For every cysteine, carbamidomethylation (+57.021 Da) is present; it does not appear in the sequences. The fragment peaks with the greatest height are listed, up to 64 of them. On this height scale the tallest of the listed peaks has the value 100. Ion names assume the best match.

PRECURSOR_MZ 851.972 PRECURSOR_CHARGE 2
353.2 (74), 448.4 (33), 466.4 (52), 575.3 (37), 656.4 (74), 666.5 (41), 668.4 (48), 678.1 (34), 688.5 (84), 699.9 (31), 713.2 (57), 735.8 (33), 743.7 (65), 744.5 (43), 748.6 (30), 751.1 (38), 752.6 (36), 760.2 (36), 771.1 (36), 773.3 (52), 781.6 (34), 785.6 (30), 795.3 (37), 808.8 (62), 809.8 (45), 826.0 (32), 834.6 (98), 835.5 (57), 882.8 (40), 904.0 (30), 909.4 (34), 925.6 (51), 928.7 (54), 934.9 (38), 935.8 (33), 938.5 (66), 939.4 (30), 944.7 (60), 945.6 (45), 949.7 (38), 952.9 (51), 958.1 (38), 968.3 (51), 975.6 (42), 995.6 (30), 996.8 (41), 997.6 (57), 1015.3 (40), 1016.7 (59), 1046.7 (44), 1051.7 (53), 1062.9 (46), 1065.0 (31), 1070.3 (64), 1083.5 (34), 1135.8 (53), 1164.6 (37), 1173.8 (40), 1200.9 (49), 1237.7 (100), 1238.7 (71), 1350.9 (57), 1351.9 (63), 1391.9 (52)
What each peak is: y4 466.4 | y6 +MA 668.4 | y7 +L 781.6 | y8 +Y 944.7 | y13 2+ 760.2 | b11 1237.7 | b12 +L 1350.9 | y8 isotope 945.6 | b11 isotope 1238.7
Hits:
- AIQFADIYLMALPTK[+8.0142] | uncertain

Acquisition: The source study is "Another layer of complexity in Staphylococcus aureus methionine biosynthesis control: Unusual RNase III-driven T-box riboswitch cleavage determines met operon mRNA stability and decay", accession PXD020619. Origin (species): Staphylococcus aureus subsp. aureus str. Newman. Proteins were digested with trypsin. MS/MS fragmentation: CID. Fragments were measured at unit resolution, so match them within 0.5 m/z.